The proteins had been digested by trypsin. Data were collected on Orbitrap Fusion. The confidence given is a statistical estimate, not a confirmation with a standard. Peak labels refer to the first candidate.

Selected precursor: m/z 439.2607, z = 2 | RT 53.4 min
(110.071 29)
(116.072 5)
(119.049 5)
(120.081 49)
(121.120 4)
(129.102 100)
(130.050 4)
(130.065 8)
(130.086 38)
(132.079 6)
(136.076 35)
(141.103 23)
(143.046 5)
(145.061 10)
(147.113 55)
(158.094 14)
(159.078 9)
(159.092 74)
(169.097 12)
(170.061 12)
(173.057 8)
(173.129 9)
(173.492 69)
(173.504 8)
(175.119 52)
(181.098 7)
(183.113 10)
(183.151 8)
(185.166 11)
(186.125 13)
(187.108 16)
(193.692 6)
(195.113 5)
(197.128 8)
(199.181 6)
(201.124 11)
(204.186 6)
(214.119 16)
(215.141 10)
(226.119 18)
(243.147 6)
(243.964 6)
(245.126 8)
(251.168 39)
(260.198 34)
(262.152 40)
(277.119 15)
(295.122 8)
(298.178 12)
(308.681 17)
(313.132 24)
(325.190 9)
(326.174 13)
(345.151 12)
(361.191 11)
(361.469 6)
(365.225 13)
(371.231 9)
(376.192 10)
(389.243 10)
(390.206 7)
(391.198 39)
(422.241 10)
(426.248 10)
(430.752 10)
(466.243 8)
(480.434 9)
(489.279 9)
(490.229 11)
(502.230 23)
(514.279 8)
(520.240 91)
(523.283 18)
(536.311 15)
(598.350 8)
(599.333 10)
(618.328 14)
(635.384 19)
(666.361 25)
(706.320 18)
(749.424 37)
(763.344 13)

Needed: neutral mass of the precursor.
The m/z less the proton mass (1.00728), all multiplied by 2, is 876.507 Da.

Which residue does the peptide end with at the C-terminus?
Residue: lysine (K).

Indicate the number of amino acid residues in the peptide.
A total of 7 residues.

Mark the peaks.
F immonium = 120.081; y1-H2O = 129.102; y1-NH3 = 130.086; y1 = 147.113; b2-NH3 = 226.119; b2 = 243.147; y2 = 260.198; b3-NH3 = 325.190; internal NVF = 361.191; y3-H2O = 371.231; internal VFE = 376.192; y3 = 389.243; internal FEL = 390.206; p-NH3^2+ = 430.752; b4 = 489.279; internal NVFE = 490.229; y4 = 536.311; b5 = 618.328; y5 = 635.384; y6 = 749.424

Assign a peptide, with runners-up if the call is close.
#1 KNVFELK | 99%